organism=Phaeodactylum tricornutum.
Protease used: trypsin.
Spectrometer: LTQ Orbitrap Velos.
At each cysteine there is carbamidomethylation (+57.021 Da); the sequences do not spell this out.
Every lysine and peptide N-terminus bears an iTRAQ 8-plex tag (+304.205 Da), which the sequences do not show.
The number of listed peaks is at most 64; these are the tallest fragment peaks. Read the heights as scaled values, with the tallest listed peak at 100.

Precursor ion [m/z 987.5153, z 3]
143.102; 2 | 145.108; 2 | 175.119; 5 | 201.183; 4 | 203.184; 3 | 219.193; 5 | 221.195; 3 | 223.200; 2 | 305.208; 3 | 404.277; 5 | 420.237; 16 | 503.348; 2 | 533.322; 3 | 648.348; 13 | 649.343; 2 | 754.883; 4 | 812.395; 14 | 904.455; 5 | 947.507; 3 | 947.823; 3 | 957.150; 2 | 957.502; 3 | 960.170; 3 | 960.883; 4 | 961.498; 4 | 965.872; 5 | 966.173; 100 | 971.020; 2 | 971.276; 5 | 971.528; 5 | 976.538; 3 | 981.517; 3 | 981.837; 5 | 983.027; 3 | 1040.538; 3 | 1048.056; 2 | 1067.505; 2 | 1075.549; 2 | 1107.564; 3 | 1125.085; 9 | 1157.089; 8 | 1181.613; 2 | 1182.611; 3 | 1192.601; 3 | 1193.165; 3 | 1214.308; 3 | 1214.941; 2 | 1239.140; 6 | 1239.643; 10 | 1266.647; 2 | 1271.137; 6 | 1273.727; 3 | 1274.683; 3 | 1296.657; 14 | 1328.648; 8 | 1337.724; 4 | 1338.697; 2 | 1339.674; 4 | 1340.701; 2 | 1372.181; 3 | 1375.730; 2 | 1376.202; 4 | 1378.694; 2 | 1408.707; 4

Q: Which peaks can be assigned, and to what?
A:
175.119 → y1
1337.724 → y13
1075.549 → y21^2
1271.137 → y24^2
420.237 → b1
533.322 → b2
648.348 → b3
754.883 → b11^2
812.395 → b12^2
904.455 → b14^2
1157.089 → b19^2
1192.601 → b20^2
1273.727 → y13-CH4SO
1239.140 → y24-CH4SO^2
1375.730 → b10-H2O
966.173 → p-CH4SO^3
981.837 → p-NH3^3
1239.643 → y24-CH4SO^2 13C

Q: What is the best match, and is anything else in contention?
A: DLDYGAQLGRDDLAISSFAAM[+15.9949]AIAR - 0.90

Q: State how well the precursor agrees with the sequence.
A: The theoretical value, m/z 987.5078, yields a relative error of +7.6 ppm.